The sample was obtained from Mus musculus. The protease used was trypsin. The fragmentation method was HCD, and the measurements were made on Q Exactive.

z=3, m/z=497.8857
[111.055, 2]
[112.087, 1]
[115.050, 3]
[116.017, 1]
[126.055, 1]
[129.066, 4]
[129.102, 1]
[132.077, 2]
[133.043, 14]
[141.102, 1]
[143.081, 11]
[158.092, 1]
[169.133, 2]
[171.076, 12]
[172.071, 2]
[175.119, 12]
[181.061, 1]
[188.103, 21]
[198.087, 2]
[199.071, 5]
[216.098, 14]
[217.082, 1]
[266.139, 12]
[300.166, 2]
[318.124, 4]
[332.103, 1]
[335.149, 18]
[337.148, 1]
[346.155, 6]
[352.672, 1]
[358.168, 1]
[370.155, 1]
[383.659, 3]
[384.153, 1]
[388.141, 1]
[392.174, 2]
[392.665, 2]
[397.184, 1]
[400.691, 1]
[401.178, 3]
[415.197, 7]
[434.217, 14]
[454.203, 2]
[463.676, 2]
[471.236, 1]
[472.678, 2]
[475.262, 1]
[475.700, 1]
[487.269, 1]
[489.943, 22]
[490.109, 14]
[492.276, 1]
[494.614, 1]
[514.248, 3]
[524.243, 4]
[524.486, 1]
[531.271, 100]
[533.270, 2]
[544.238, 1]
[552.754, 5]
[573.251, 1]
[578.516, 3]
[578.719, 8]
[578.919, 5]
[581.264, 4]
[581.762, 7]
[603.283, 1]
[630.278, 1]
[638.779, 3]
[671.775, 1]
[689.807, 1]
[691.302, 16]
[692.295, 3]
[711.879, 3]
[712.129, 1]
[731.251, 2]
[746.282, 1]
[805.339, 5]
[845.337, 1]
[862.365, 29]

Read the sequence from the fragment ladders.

The precursor at m/z 497.8857, charge 3+, has a neutral mass of 1490.635 Da.

y ladder from the C-terminus, baseline water + proton = 19.018:
y1 175.119: +156.101 = R
y2 335.149: +160.030 = C(+57.02)
y3 434.217: +99.068 = V
y4 531.271: +97.054 = P
y5 691.302: +160.031 = C(+57.02)
y6 805.339: +114.037 = N
y7 862.365: +57.026 = G
What is left from the last y ion to MH+: 629.28 = a stretch that the mass alone does not identify

Stepping through the b ions from the N-terminus, beginning from a proton (1.007):
b2 216.098: +215.091 = maybe N + T, or Q + S; order not shown
b4 388.141: +172.043 = maybe D + G; order not shown
b? 630.278: +242.137 = maybe E + L/I, or K + N; order not shown

Putting the steps together: (215.091 Da)(172.043 Da)(242.137 Da)GNC(cam)PVC(cam)R. This is not a full sequence.

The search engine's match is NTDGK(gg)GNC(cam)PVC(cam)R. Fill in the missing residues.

Gap 215.091 -> NT (215.091)
Gap 172.043 -> DG (172.048)
Gap 242.137 -> K(gg) (242.138)
The peptide's calculated mass is 1490.635 Da.

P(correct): 99%
Ions assigned: 531.271 = y4; 862.365 = y7; 188.103 = a2; 335.149 = y2; 691.302 = y5; 216.098 = b2; 133.043 = C(cam) immonium; 434.217 = y3; 175.119 = y1; 266.139 = y4^2+; 346.155 = y5^2+; 552.754 = y8^2+; 805.339 = y6; 199.071 = b2-NH3; 318.124 = y2-NH3; 581.264 = y9^2+; 401.178 = b7^2+; 514.248 = y4-NH3; 638.779 = y10^2+; 392.665 = b7-NH3^2+; 300.166 = int. GK(gg); 198.087 = b2-H2O; 392.174 = b7-H2O^2+; 172.071 = int. GN; 472.678 = b8-NH3^2+; 845.337 = y7-NH3; 630.278 = b5; 217.082 = int. TD; 332.103 = int. GNC(cam); 158.092 = y1-NH3; 544.238 = y8-NH3^2+; 388.141 = b4; 112.087 = R-NH3 immonium